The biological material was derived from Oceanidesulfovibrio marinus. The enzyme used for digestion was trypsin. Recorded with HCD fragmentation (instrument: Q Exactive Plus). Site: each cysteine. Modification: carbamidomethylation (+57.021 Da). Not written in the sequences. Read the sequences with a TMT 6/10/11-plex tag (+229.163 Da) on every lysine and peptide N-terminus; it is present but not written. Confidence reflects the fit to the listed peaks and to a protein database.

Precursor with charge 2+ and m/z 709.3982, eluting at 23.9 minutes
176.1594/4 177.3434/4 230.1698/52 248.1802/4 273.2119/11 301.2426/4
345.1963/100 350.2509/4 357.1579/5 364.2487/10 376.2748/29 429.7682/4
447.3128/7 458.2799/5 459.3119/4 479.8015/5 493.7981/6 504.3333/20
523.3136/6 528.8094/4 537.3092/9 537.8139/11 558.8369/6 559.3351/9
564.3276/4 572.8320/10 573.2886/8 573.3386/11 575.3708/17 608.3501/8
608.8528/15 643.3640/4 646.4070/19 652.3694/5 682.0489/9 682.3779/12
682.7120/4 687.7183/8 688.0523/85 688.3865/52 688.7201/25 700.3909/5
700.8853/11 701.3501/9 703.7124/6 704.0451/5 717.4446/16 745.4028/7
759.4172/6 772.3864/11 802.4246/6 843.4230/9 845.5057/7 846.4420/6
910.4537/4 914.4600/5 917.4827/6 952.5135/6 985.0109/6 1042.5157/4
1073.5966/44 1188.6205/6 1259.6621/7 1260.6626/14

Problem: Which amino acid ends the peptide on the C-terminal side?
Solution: The residue is lysine (K).

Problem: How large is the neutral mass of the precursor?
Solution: 1416.782 Da, calculated as (m/z − 1.00728) × 2.

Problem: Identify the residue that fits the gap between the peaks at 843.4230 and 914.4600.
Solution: The match is alanine (A): gap 71.0370, residue mass 71.0371.

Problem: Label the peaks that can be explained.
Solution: y1 +K at 376.27, y2 +A at 447.31, y3 +G at 504.33, y4 +A at 575.37, y5 +A at 646.41, y6 +A at 717.44, y7 +Q at 845.51, y9 +PM at 1073.60, b1 +D at 345.20, b3 +PM at 573.29, b4 +Q at 701.35, b5 +A at 772.39, b6 +A at 843.42, b7 +A at 914.46, b9 +GA at 1042.52, p-H2O 2+ at 700.39, p-NH3 2+ at 700.89, int. PMQ at 357.16, cleaved tag at 230.17

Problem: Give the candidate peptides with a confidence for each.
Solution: DPMQAAAGAK [almost certain]

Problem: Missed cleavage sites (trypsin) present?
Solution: Missed sites: 0.

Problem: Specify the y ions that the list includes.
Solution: y1, y2, y3, y4, y5, y6, y7 and y9.

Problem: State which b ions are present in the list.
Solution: b1, b3, b4, b5, b6, b7 and b9.